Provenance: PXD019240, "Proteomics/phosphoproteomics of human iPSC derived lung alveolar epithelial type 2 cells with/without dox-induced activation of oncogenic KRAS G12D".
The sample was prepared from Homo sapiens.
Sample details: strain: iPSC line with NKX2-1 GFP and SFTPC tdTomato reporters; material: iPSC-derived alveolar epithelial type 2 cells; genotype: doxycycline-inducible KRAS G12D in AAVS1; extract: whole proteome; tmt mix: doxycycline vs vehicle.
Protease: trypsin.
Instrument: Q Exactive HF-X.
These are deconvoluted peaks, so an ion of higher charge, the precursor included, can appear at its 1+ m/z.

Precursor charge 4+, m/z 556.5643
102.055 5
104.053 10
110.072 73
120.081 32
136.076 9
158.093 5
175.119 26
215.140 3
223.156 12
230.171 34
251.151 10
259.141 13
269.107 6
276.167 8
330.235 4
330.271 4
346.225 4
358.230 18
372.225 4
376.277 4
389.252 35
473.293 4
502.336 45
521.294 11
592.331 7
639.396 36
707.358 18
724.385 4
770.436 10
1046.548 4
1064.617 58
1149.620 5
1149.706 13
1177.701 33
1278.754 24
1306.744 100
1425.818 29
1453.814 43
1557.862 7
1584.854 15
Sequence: [TMT6plex]-QYADK[TMT6plex]LEFMHILTR
ID confidence: confident
PTMs: a TMT 6/10/11-plex tag on the N-terminus and a TMT 6/10/11-plex tag on K5
Monoisotopic mass: 2222.2287 Da
Share of listed intensity explained: 97%
Cleavages seen: 13 of 13
From protein: Caspase-3 (CASP3, P42574)
Observed mass: 2222.228 Da
Marked peaks: 175.119 -> y1 +R | 276.167 -> y2 +T | 389.252 -> y3 +L | 502.336 -> y4 +I | 639.396 -> y5 +H | 770.436 -> y6 +M | 1046.548 -> y8 +EF | 358.230 -> b1 +[TMT6plex]-Q | 521.294 -> b2 +Y | 592.331 -> b3 +A | 707.358 -> b4 +D | 1064.617 -> b5 +K[TMT6plex] | 1177.701 -> b6 +L | 1306.744 -> b7 +E | 1453.814 -> b8 +F | 1584.854 -> b9 +M | 158.093 -> y1-NH3 | 259.141 -> y2-NH3 | 372.225 -> y3-NH3 | 330.235 -> a1 | 1149.706 -> a6 | 1278.754 -> a7 | 1425.818 -> a8 | 215.140 -> internal LT | 223.156 -> internal HI-CO | 251.151 -> internal HI | 269.107 -> internal MH | 473.293 -> internal DK[TMT6plex] | 102.055 -> immonium E | 104.053 -> immonium M | 110.072 -> immonium H | 120.081 -> immonium F | 136.076 -> immonium Y | 230.171 -> cleaved tag